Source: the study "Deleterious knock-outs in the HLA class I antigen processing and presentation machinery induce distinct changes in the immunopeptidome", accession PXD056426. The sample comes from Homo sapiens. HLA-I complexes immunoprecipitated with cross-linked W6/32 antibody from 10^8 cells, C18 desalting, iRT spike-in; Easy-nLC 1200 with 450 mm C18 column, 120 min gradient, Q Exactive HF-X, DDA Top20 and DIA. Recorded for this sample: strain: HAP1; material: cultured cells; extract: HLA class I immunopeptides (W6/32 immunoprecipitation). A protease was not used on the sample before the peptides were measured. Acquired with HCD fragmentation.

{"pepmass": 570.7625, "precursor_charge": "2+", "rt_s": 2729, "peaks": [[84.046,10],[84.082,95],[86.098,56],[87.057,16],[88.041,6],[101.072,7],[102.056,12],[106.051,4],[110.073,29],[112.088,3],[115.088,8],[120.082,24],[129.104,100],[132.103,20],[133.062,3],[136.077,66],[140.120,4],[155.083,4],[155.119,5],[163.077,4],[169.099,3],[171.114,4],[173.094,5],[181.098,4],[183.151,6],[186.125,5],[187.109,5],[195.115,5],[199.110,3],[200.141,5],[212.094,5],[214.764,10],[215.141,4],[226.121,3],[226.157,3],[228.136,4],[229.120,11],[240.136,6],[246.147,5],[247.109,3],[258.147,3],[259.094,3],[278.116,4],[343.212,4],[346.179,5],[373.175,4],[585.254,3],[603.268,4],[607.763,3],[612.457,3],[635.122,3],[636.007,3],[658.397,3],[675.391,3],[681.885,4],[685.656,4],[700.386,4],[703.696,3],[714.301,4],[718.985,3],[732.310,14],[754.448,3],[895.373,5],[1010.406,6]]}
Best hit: KEDTEEYNL
Probability correct: 99%
Modified residues: none
Elemental formula: C48H73N11O21
Precursor error: +10.7 ppm
Share of listed intensity explained: 51%
Cleavages seen: 6 of 8
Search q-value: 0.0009
Organism: Homo sapiens
Neutral mass: 1139.510 Da
Annotated peaks: 132.103 y_1 | 246.147 y_2 | 258.147 b_2 | 373.175 b_3 | 603.268 b_5 | 732.310 b_6 | 895.373 b_7 | 228.136 y_2-H2O | 229.120 y_2-NH3 | 240.136 b_2-H2O | 585.254 b_5-H2O | 714.301 b_6-H2O | 84.046 imm(E-H2O) | 84.082 imm(K-NH3) | 86.098 imm(L/I) | 87.057 imm(N) | 88.041 imm(D) | 102.056 imm(E) | 136.077 imm(Y)